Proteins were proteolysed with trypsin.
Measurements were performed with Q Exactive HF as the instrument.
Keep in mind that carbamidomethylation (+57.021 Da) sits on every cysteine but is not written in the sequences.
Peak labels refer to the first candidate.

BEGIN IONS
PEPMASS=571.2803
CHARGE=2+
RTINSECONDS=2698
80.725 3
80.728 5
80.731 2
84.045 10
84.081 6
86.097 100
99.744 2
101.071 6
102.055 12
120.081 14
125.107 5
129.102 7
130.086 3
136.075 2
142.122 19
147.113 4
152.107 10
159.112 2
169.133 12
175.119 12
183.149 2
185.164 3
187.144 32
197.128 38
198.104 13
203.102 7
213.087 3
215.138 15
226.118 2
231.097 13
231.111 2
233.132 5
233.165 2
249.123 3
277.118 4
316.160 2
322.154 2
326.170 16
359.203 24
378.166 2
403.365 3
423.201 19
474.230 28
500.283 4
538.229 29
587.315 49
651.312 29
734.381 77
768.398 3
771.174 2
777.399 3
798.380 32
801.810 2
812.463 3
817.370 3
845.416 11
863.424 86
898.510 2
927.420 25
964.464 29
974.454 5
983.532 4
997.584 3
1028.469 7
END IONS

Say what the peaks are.
- y1+ +R, 175.12
- y2+ +M[+15.9949], 322.15
- y3+ +T, 423.20
- y4+ +D, 538.23
- y5+ +L, 651.31
- y6+ +F, 798.38
- y7+ +E, 927.42
- y8+ +T, 1028.47
- b2+ +LT, 215.14
- y3-CH4SO+, 359.20
- y4-CH4SO+, 474.23
- y5-CH4SO+, 587.32
- y6-CH4SO+, 734.38
- y7-CH4SO+, 863.42
- y8-CH4SO+, 964.46
- b2-H2O+, 197.13
- b3-H2O+, 326.17
- a2+, 187.14
- TE-CO internal, 203.10
- TE-H2O internal, 213.09
- TE internal, 231.10
- EF-CO internal, 249.12
- EF internal, 277.12
- TEF internal, 378.17
- imm(E-H2O), 84.05
- imm(L/I), 86.10
- imm(E), 102.06
- imm(F), 120.08

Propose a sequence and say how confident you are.
- LTEFLDTM[+15.9949]R, probability 0.99